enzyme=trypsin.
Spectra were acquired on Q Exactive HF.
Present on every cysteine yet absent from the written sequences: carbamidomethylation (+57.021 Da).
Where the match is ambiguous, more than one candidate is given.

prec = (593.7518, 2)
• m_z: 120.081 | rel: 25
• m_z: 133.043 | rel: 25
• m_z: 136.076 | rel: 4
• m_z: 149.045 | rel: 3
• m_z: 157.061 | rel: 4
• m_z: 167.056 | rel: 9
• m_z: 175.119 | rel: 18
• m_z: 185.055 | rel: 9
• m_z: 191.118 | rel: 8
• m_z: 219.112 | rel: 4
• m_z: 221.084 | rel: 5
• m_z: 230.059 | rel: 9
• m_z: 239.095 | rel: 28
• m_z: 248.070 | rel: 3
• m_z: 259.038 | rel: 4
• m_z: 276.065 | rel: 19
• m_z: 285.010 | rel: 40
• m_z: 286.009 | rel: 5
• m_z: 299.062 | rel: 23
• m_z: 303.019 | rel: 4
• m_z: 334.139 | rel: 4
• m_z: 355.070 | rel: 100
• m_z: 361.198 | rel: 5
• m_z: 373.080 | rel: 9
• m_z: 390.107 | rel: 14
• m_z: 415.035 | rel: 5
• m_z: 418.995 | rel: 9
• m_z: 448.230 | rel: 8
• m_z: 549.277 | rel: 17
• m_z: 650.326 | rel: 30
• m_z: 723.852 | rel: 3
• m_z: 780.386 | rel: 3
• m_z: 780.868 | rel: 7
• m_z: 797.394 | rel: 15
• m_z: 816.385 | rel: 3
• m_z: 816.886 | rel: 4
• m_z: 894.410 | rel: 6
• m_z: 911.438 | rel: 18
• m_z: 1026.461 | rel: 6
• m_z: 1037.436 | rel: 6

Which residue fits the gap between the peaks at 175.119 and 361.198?
With a residue mass of 186.079, tryptophan (W) matches the gap of 186.079.

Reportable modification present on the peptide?
Negative.

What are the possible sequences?
CDNFTTSWR
Reliability: very strong, 99%

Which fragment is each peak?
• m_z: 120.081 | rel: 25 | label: immonium F
• m_z: 133.043 | rel: 25 | label: a1
• m_z: 136.076 | rel: 4 | label: ?
• m_z: 149.045 | rel: 3 | label: ?
• m_z: 157.061 | rel: 4 | label: ?
• m_z: 167.056 | rel: 9 | label: ?
• m_z: 175.119 | rel: 18 | label: y1
• m_z: 185.055 | rel: 9 | label: ?
• m_z: 191.118 | rel: 8 | label: ?
• m_z: 219.112 | rel: 4 | label: ?
• m_z: 221.084 | rel: 5 | label: ?
• m_z: 230.059 | rel: 9 | label: ?
• m_z: 239.095 | rel: 28 | label: ?
• m_z: 248.070 | rel: 3 | label: a2
• m_z: 259.038 | rel: 4 | label: ?
• m_z: 276.065 | rel: 19 | label: b2
• m_z: 285.010 | rel: 40 | label: ?
• m_z: 286.009 | rel: 5 | label: ?
• m_z: 299.062 | rel: 23 | label: ?
• m_z: 303.019 | rel: 4 | label: ?
• m_z: 334.139 | rel: 4 | label: ?
• m_z: 355.070 | rel: 100 | label: ?
• m_z: 361.198 | rel: 5 | label: y2
• m_z: 373.080 | rel: 9 | label: b3-NH3
• m_z: 390.107 | rel: 14 | label: b3
• m_z: 415.035 | rel: 5 | label: ?
• m_z: 418.995 | rel: 9 | label: ?
• m_z: 448.230 | rel: 8 | label: y3
• m_z: 549.277 | rel: 17 | label: y4
• m_z: 650.326 | rel: 30 | label: y5
• m_z: 723.852 | rel: 3 | label: ?
• m_z: 780.386 | rel: 3 | label: ?
• m_z: 780.868 | rel: 7 | label: ?
• m_z: 797.394 | rel: 15 | label: y6
• m_z: 816.385 | rel: 3 | label: ?
• m_z: 816.886 | rel: 4 | label: ?
• m_z: 894.410 | rel: 6 | label: y7-NH3
• m_z: 911.438 | rel: 18 | label: y7
• m_z: 1026.461 | rel: 6 | label: y8
• m_z: 1037.436 | rel: 6 | label: ?

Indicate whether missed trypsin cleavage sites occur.
No missed sites.